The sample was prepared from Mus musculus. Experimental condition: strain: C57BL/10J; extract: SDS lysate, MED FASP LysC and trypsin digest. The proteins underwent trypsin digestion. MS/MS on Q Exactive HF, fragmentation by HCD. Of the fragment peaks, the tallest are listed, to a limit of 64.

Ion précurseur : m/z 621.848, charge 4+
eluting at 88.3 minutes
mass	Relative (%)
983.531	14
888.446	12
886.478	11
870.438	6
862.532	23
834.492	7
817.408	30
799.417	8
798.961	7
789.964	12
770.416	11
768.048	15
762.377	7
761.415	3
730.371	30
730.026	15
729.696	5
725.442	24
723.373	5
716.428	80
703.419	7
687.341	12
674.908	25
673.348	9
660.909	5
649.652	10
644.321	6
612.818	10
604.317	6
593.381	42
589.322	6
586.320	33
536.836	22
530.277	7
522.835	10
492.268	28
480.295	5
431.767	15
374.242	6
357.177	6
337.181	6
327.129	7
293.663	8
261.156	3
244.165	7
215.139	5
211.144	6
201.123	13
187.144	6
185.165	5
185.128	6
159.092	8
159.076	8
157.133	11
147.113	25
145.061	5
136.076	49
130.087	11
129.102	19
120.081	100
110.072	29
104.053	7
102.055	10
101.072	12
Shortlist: {"SVRAVVLHPLLYTFASGSPDNIK": "99%"}
PTMs: none; Calculated monoisotopic mass: 2483.3536 Da; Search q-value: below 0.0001; Organism: Mus musculus
Peak labels: 110.072 -> imm(H), 120.081 -> imm(F), 129.102 -> y1-18, 130.087 -> y1-17, 136.076 -> imm(Y), 145.061 -> int. SG, 147.113 -> y1, 159.076 -> int. AS, 211.144 -> int. PL, 293.663 -> y5^2, 327.129 -> int. PDN, 337.181 -> y6^2, 357.177 -> y7-17^2, 374.242 -> y3, 431.767 -> b8^2, 480.295 -> b9^2, 536.836 -> b10^2, 586.320 -> y5, 593.381 -> b11^2, 673.348 -> y6, 674.908 -> b12^2, 716.428 -> b13-18^2, 725.442 -> b13^2, 730.371 -> y7, 789.964 -> b14-18^2, 798.961 -> b14^2, 817.408 -> y8, 834.492 -> b15^2, 862.532 -> b8, 870.438 -> y9-18, 888.446 -> y9